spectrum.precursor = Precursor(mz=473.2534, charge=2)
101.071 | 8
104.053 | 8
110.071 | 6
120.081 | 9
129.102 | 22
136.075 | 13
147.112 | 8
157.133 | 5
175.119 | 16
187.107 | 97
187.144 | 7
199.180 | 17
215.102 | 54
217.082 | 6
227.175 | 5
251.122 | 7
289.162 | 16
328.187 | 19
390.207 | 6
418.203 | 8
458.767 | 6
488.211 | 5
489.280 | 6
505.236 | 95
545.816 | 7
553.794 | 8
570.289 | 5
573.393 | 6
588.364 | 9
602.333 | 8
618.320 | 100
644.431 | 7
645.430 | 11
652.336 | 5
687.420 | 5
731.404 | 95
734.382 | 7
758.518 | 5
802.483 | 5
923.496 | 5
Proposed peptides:
- DVLLSENR (0.99)
Molecular formula: C39H68N12O15
Calculated mass: 944.4927 Da
Error: -0.5 ppm
Share of listed intensity explained: 73%
Protein match: Pyruvate flavodoxin/ferredoxin oxidoreductase domain protein (Amuc_0799, B2UQ98)
Location: 1142-1149
Organism: Akkermansia muciniphila
Observed mass: 944.492 Da
Ion assignments: y(1) 175.119, a(2) 187.107, LL-CO internal 199.180, b(2) 215.102, SE internal 217.082, LL internal 227.175, y(2) 289.162, b(3) 328.187, y(3) 418.203, y(4)-NH3 488.211, y(4) 505.236, y(5) 618.320, y(6) 731.404

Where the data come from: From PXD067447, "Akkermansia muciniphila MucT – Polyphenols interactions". The analysed material came from Akkermansia muciniphila ATCC BAA-835. Sample details: strain: MucT (ATCC BAA-835); material: cells; medium: basal medium; treatment: vehicle control; time: 21 h. The protein sample was treated with trypsin for digestion. MS instrument: Orbitrap Exploris 480 | fragmentation: HCD.